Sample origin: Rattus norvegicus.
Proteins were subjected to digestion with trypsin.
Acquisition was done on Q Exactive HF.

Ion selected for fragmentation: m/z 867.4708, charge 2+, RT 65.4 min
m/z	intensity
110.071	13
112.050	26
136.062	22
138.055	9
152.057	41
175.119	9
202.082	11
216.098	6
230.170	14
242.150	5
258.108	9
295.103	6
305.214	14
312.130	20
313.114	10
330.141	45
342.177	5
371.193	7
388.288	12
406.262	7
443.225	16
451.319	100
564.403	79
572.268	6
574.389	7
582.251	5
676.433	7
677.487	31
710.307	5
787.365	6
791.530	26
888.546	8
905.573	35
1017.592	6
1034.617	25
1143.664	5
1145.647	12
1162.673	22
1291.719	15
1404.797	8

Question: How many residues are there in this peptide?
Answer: 12 residues in total.

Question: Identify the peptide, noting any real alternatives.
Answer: NSQLEQENNLLK[+304.2071], probability 99%

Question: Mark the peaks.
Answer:
202.082 → b2+
216.098 → int. SQ
242.150 → int. QL
258.108 → int. EQ
305.214 → whole tag
312.130 → b3-H2O+
313.114 → b3-NH3+
330.141 → b3+
342.177 → int. NNL
371.193 → int. QLE
443.225 → b4+
451.319 → y1+
564.403 → y2+
572.268 → b5+
677.487 → y3+
791.530 → y4+
888.546 → y5-NH3+
905.573 → y5+
1017.592 → y6-NH3+
1034.617 → y6+
1145.647 → y7-NH3+
1162.673 → y7+
1291.719 → y8+
1404.797 → y9+

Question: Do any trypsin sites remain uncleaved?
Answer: Zero missed sites.

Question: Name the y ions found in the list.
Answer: y1, y2, y3, y4, y5, y6, y7, y8 and y9.

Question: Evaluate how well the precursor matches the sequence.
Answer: Calc. m/z 867.4713, error -0.6 ppm.

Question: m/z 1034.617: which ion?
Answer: The peak at m/z 1034.617 belongs to y6+, i.e. the last 6 residues (ENNLLK), charge 1+.